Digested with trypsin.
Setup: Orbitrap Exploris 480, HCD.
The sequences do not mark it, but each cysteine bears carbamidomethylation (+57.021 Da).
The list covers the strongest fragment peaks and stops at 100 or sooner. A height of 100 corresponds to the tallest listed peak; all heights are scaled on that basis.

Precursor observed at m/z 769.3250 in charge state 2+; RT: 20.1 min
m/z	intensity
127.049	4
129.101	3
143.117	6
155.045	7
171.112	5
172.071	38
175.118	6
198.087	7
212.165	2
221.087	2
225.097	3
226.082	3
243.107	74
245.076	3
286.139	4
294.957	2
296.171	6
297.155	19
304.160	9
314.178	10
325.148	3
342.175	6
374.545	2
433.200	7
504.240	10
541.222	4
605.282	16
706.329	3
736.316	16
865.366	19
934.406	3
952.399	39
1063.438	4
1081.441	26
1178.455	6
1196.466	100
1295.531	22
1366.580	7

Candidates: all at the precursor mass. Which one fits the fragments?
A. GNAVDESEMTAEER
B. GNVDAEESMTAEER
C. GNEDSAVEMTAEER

A, namely GNAVDESEMTAEER.

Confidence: 99%
Identified fragments: y1 at 175.12; y2 at 304.16; y3 at 433.20; y4 at 504.24; y5 at 605.28; y6 at 736.32; y7 at 865.37; y8 at 952.40; y9 at 1081.44; y9++ at 541.22; y10 at 1196.47; y11 at 1295.53; y12 at 1366.58; b2 at 172.07; b3 at 243.11; b4 at 342.18; y9-H2O at 1063.44; y10-H2O at 1178.46; b2-NH3 at 155.05; b3-H2O at 225.10; b3-NH3 at 226.08; b4-NH3 at 325.15; a4 at 314.18; internal AV-CO at 143.12; internal AV at 171.11; internal DE at 245.08; internal AVD at 286.14